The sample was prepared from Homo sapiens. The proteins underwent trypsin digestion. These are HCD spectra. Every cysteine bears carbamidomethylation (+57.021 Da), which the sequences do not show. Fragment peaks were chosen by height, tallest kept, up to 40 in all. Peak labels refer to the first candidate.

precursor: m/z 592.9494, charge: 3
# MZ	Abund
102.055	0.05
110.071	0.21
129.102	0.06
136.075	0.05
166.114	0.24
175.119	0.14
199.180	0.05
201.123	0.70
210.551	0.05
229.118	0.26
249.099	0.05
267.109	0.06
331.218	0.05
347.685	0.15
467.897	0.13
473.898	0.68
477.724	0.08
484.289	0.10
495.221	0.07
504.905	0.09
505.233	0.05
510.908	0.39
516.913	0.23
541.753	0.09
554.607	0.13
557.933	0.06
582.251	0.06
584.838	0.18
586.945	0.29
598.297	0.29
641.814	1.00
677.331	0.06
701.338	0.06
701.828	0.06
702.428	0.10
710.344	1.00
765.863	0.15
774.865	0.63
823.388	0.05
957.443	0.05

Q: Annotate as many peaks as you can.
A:
ion	m/z
y1	175.119
y2	331.218
y2^2+	166.114
y5^2+	347.685
y8^2+	541.753
y9^2+	598.297
y10^2+	641.814
y11^2+	710.344
y11^3+	473.898
y12^2+	774.865
y12^3+	516.913
y13^3+	554.607
b2	229.118
b4	495.221
b5	582.251
b7	823.388
b8^2+	477.724
y11-H2O^2+	701.338
y11-NH3^2+	701.828
y12-H2O^2+	765.863
b6-H2O	677.331
a2	201.123
parent-H2O^3+	586.945
int(EH-H2O)	249.099
int(EH)	267.109
E immonium	102.055
H immonium	110.071
Y immonium	136.075

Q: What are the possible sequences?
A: DLEHSLQMEAYERR
Probability: 0.99